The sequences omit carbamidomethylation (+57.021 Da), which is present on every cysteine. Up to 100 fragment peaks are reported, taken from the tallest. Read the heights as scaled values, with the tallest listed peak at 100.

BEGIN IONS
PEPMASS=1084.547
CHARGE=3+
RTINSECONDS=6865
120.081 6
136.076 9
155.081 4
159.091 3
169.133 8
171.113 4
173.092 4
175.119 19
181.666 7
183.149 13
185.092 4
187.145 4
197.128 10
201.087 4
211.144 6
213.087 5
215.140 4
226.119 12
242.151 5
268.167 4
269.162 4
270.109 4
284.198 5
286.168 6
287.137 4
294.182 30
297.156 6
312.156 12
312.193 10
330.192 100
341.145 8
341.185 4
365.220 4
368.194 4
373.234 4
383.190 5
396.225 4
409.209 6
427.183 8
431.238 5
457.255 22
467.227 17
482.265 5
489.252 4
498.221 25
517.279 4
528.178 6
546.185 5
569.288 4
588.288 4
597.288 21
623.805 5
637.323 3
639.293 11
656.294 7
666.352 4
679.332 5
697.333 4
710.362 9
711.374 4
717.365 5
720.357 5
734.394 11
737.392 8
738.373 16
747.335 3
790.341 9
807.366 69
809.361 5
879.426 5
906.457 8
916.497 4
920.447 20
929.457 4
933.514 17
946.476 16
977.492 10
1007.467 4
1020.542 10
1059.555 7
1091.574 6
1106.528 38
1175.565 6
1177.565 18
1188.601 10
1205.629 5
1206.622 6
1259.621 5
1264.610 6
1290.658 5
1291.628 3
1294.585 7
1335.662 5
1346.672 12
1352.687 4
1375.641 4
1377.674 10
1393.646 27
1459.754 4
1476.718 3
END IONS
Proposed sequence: VPPVDETPAAESAEPITAVSLAWLPAGDYER - near certain, 99%
PTMs: none | Elemental formula: C146H223N35O49 | Calculated mass: 3250.6034 Da | Intensity explained: 42% | Bonds covered: 16 of 30 | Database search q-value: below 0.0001 | Species: Mycobacterium tuberculosis | Order not shown by the fragments: V1-P2, V4-E6, P8-A9, S12-A13, P15-V19, A22-W23, P25-D28, Y29-E30
Fragment annotation: 136.076: immonium Y; 159.091: immonium W; 169.133: a2; 175.119: y1; 197.128: b2; 226.119: int. PAG; 287.137: y2-NH3; 294.182: b3; 312.156: int. PVD; 312.193: int. PIT; 341.145: int. PAGD; 409.209: int. PPVD; 467.227: y3; 637.323: b6; 720.357: b7-H2O; 738.373: b7; 790.341: y7-NH3; 807.366: y7; 906.457: b9; 920.447: y8; 977.492: b10; 1106.528: b11; 1175.565: b12-H2O; 1177.565: y10; 1264.610: b13; 1290.658: y11; 1375.641: b14-H2O; 1377.674: y12; 1393.646: b14

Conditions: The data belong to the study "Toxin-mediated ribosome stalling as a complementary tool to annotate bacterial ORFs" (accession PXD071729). Derived from Mycobacterium tuberculosis H37Rv. Digest: trypsin. Instrument | Orbitrap Eclipse.